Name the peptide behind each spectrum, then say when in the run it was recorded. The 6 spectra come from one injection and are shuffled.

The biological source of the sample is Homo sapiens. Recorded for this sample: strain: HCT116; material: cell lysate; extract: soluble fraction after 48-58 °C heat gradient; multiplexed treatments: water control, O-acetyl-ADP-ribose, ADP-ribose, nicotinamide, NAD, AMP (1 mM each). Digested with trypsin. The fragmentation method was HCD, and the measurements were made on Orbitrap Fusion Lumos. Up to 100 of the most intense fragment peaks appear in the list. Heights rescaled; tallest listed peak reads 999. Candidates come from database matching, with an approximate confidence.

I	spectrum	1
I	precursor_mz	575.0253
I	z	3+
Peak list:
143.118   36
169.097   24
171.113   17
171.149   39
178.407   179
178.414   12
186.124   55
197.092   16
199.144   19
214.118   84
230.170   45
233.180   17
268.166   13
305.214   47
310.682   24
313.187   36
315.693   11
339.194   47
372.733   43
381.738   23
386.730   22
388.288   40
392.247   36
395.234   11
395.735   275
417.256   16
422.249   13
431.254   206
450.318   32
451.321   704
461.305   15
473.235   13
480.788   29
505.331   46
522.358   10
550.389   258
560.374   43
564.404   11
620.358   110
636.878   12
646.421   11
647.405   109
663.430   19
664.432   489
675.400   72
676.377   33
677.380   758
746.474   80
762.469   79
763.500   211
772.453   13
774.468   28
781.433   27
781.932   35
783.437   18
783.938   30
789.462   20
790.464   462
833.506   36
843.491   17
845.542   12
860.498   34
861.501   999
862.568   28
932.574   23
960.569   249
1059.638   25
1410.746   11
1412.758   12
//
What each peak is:
ion	m/z
y1	451.321
y2	550.389
y3	664.432
y4	763.500
y5	862.568
b1	392.247
b2	505.331
b3	620.358
b4	677.380
b5	790.464
b6	861.501
b7	960.569
b8	1059.638
y3-H2O	646.421
y3-NH3	647.405
y4-NH3	746.474
y5-NH3	845.542
b5-H2O	772.453
b6-H2O	843.491
a5	762.469
a6	833.506
a7	932.574
internal-GL-CO	143.118
internal-GL	171.113
internal-VV-CO	171.149
internal-VN-CO	186.124
internal-VV	199.144
internal-VN	214.118
internal-VVN	313.187
cleaved tag	305.214
Sequence: (tmtpro)-SLDGLAVVNVK(tmtpro) (0.99)
Eluted at 66.4 min

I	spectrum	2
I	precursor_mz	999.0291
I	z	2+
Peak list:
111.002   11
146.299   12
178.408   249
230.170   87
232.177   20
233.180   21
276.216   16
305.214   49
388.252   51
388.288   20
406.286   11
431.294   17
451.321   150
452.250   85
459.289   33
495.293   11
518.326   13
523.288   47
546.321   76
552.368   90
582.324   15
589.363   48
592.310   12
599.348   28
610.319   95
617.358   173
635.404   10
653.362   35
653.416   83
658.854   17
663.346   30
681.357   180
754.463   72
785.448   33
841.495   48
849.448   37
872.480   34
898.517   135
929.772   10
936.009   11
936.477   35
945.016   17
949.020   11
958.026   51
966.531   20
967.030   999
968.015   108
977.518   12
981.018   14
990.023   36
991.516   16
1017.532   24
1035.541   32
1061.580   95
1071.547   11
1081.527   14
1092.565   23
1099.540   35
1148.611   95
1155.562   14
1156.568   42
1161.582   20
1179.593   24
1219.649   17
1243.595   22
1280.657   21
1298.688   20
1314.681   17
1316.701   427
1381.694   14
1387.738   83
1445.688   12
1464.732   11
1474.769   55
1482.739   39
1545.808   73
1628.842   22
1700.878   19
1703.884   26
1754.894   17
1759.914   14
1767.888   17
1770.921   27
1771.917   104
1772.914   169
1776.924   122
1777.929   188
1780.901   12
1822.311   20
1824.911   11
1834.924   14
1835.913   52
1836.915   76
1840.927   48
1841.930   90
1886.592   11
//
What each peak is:
ion	m/z
y1	451.321
y2	552.368
y3	653.416
y4	754.463
y5	841.495
y6	898.517
y7	1061.580
y8	1148.611
y9	1219.649
y10	1316.701
y10^2	658.854
y11	1387.738
y12	1474.769
y13	1545.808
b1	452.250
b2	523.288
b3	610.319
b4	681.357
b6	849.448
b7	936.477
b8	1099.540
b9	1156.568
b10	1243.595
b12	1445.688
y3-H2O	635.404
y10-H2O	1298.688
b2-CH4SO	459.289
b3-CH4SO	546.321
b3-H2O	592.310
b4-CH4SO	617.358
b4-H2O	663.346
b6-CH4SO	785.448
b7-CH4SO	872.480
b8-CH4SO	1035.541
b8-H2O	1081.527
b9-CH4SO	1092.565
b10-CH4SO	1179.593
b12-CH4SO	1381.694
b13-CH4SO	1482.739
a2	495.293
a3	582.324
a4	653.362
a8	1071.547
precursor-CH4SO^2	967.030
precursor-H2O^2	990.023
cleaved tag	305.214
Sequence: (tmtpro)-M(ox)ASAPASYGSTTTK(tmtpro) (0.99)
Eluted at 12.1 min

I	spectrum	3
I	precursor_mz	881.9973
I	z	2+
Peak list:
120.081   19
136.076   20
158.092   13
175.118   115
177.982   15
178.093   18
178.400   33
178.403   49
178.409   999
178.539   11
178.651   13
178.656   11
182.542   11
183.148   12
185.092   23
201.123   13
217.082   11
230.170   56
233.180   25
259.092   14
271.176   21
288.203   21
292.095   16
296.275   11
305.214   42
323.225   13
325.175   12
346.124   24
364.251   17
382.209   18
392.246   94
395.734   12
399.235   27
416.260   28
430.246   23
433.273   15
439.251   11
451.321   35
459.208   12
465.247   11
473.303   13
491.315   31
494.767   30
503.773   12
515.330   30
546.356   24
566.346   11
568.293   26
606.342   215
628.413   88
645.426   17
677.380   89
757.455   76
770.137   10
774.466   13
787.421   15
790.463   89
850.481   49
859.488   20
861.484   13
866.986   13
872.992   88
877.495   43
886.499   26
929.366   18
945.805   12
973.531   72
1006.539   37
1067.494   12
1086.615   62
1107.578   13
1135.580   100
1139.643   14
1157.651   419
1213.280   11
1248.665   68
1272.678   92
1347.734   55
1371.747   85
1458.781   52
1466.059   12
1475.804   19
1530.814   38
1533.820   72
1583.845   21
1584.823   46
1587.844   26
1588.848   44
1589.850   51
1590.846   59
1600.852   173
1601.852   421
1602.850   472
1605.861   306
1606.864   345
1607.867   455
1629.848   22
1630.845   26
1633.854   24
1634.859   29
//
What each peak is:
ion	m/z
y1	175.118
y2	288.203
y3	416.260
y4	515.330
y5	628.413
y6	757.455
y7	886.499
y8	973.531
y9	1086.615
y10	1157.651
y11	1272.678
y12	1371.747
b1	392.246
b2	491.315
b3	606.342
b4	677.380
b5	790.463
b6	877.495
b7	1006.539
b8	1135.580
b9	1248.665
b10	1347.734
b11	1475.804
y1-NH3	158.092
y2-NH3	271.176
y3-NH3	399.235
y10-H2O	1139.643
b2-H2O	473.303
b6-H2O	859.488
a1	364.251
a8	1107.578
precursor-H2O^2	872.992
internal-SEE	346.124
internal-LSEE	459.208
cleaved tag	305.214
Sequence: (tmtpro)-SVDALSEELVQLR (0.99)
Eluted at 77.8 min

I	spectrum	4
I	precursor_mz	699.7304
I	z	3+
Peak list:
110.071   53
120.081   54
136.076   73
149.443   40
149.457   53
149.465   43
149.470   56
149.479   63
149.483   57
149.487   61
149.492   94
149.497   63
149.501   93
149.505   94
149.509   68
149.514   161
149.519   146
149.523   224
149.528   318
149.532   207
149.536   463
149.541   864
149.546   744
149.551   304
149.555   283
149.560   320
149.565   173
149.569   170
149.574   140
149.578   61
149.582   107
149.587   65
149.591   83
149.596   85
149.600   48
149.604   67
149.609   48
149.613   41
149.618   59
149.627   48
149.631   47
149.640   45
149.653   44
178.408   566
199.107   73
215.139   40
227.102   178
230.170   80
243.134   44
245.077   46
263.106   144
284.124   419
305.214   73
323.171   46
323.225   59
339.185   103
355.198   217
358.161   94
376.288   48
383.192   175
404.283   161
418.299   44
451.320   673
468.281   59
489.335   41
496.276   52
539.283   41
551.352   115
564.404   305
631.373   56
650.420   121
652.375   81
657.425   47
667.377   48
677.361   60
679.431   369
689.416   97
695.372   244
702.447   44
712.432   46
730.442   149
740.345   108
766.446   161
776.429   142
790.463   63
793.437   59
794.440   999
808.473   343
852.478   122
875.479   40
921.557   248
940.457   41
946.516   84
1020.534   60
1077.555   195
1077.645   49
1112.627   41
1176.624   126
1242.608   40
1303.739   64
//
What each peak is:
ion	m/z
y1	451.320
y2	564.404
y3	679.431
y4	808.473
y5	921.557
y7	1077.645
y9	1303.739
y9^2	652.375
b1	404.283
b4	695.372
b5	794.440
b7	1020.534
b8	1077.555
b9	1176.624
y4-H2O	790.463
b4-CH4SO	631.373
b4-H2O	677.361
b5-CH4SO	730.442
b5-H2O	776.429
b9-CH4SO	1112.627
a1	376.288
a4	667.377
a5	766.446
internal-PEG	284.124
internal-LED	358.161
internal-VPEG	383.192
internal-PEGVL	496.276
cleaved tag	305.214
Sequence: (tmtpro)-VM(ox)GSVPEGVLEDIK(tmtpro) (0.99)
Eluted at 70.4 min

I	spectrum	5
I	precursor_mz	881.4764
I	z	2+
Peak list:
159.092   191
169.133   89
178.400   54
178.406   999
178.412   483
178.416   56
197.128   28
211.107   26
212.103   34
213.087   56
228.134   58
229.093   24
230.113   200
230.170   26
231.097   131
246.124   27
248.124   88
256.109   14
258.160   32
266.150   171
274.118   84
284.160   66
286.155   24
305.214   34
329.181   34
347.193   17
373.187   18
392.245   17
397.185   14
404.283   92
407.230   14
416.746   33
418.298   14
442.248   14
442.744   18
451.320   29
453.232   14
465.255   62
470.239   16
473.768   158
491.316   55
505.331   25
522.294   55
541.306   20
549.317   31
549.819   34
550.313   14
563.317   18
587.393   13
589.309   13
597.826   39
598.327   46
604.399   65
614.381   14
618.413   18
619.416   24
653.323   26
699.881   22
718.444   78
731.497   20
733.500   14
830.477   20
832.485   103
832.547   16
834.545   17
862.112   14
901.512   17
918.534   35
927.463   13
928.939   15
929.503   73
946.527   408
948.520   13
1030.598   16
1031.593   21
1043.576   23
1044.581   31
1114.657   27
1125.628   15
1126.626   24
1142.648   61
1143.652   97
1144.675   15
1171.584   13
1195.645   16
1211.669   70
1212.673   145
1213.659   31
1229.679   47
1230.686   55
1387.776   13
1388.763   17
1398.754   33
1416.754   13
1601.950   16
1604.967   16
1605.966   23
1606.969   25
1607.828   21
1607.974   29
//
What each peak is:
ion	m/z
y2	248.124
y3	347.193
b1	404.283
b2	491.316
b3	604.399
b4	718.444
b5	832.485
b6	946.527
b7	1043.576
b8	1142.648
b9	1229.679
y2-H2O	230.113
y2-NH3	231.097
y3-H2O	329.181
b6-NH3	929.503
b8-NH3	1125.628
b9-H2O	1211.669
a6	918.534
a8	1114.657
internal-PVS-H2O	266.150
internal-PVS	284.160
internal-VSW	373.187
internal-PVSW	470.239
imm W	159.092
cleaved tag	305.214
b9 13C	1230.686
Sequence: (tmtpro)-VSLNNNPVSWVQT (0.99)
Eluted at 76.0 min

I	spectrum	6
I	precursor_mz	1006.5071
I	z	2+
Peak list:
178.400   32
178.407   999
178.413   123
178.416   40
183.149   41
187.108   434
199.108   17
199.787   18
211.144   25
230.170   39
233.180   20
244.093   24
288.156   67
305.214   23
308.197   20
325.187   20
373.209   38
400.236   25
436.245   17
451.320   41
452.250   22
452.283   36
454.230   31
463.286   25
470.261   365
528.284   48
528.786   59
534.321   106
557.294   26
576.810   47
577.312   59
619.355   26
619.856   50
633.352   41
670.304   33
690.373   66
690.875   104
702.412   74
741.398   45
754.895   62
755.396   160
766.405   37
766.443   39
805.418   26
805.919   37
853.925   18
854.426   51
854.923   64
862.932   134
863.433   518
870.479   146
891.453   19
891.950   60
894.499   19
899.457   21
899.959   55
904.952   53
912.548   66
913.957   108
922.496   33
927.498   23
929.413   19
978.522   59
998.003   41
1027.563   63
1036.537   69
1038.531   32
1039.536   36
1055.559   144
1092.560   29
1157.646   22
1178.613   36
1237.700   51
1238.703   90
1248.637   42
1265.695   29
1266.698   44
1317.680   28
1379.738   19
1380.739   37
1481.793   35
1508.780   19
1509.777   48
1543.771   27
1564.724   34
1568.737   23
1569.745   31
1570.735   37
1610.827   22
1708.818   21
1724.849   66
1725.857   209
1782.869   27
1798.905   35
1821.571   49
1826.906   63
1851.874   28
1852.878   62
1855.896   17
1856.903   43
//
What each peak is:
ion	m/z
y2	187.108
y3	288.156
b1	452.283
b4	870.479
b5	927.498
b6	1055.559
b7^2	576.810
b8	1265.695
b8^2	633.352
b9	1379.738
b9^2	690.373
b10	1508.780
b10^2	754.895
b11^2	805.418
b12	1724.849
b12^2	862.932
b6-NH3	1038.531
b12-H2O^2	853.925
b12-NH3^2	854.426
a6	1027.563
a8	1237.700
internal-PIN	325.187
internal-PINE	454.230
internal-PINETD	670.304
cleaved tag	305.214
b7^2 13C	577.312
b9^2 13C	690.875
b11^2 13C	805.919
b12-NH3^2 13C	854.923
b6-NH3 13C	1039.536
b8 13C	1266.698
Sequence: (tmtpro)-FRFDGQPINETDTPA (0.99)
Eluted at 41.6 min